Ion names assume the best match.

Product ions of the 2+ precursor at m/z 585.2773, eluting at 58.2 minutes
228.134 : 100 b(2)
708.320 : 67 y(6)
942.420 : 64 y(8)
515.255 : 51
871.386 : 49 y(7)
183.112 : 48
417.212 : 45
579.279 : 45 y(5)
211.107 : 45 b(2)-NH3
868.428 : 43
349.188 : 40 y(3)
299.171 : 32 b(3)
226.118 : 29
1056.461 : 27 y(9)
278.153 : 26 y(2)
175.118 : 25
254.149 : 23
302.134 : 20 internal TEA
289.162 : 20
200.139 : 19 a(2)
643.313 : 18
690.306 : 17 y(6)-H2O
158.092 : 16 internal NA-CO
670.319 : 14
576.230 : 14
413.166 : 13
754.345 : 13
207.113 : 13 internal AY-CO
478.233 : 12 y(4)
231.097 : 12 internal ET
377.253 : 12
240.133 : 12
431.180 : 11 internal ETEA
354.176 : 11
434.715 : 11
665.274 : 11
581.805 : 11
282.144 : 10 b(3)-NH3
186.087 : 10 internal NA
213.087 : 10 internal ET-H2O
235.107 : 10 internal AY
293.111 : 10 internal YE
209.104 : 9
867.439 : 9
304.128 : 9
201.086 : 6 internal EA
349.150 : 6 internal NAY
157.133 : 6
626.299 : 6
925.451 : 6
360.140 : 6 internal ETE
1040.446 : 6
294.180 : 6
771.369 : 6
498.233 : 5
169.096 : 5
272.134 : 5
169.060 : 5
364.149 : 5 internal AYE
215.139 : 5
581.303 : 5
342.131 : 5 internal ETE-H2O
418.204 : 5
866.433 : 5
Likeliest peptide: LNAYETEAMK - 99%
Modifications: none | Chemical formula: C50H80N12O18S | Mass error: -2.9 ppm | Intensity explained: 57% | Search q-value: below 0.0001 | Protein: MiaB-like tRNA modifying enzyme (SPO0277, Q5LX67) | Species: Ruegeria pomeroyi | Precursor neutral mass: 1168.540 Da | Residues the ladder does not order: M9-K10
Likely co-fragmented peptide: EGFEKPPVPQQPENR (3+), giving y(1) 175.118, y(2) 289.162, y(3) 418.204, y(4) 515.255, y(5) 643.313, y(6) 771.369, y(7) 868.428

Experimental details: Species listed for the study: Alteromonas macleodii and Ruegeria pomeroyi DSS-3. Experimental condition: strain: DSS-3; material: cells; medium: acetate. Proteins were cut into peptides with trypsin. These spectra were measured on Orbitrap Fusion.